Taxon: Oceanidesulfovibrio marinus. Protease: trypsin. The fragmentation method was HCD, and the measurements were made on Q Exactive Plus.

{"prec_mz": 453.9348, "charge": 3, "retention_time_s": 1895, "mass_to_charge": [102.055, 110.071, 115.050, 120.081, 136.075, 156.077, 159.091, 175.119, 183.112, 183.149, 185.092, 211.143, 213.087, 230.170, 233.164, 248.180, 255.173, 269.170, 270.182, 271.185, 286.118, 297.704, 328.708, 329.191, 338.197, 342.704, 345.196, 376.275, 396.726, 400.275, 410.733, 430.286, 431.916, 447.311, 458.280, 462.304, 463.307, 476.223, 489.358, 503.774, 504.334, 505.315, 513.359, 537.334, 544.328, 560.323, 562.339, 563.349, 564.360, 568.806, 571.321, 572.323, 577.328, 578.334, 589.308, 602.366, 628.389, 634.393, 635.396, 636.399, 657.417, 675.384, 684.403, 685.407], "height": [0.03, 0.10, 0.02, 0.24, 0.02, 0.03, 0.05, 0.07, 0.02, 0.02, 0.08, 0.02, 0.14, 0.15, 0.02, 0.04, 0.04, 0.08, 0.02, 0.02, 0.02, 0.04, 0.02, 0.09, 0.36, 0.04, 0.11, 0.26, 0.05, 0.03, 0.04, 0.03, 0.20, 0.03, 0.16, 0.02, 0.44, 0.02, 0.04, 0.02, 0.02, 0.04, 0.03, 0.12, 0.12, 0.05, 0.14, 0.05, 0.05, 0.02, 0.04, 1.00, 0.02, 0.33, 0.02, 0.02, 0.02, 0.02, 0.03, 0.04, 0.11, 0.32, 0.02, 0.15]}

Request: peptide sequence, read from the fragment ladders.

Converting the precursor at m/z 453.9348 (3+) to neutral mass gives 1358.783 Da.

The y ladder begins at 19.018 (water plus a proton) and is read from the C-terminus:
y1 376.275: +357.257 = K(+229.16)
y2 463.307: +87.032 = S
y3 578.334: +115.027 = D
y4 675.384: +97.050 = P
MH+ exceeds the last y ion by 684.41, corresponding to a gap, left open

b series, N-terminal residue first, counted from a proton (1.007):
b1 345.196: +344.189 = D with the terminal +229.16
b2 458.280: +113.084 = L/I
b3 572.323: +114.043 = N
b4 685.407: +113.084 = L/I

matched_peptide = (tmt)-DLNIPDSK(tmt); calculated_mass = 1358.781 Da. Telling L from I takes more than these masses.

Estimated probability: 99%
Fragment assignments: {"b3": 572.323, "y2": 463.307, "y4^2+": 338.197, "y3": 578.334, "y4": 675.384, "y1": 376.275, "b2": 458.280, "cleaved tag": 230.170, "b4": 685.407, "PD internal": 213.087, "a3": 544.328, "b1": 345.196, "a4": 657.417, "y4-H2O^2+": 329.191, "PD-CO internal": 185.092, "y3-H2O": 560.323, "a2": 430.286, "IP-CO internal": 183.149, "IP internal": 211.143}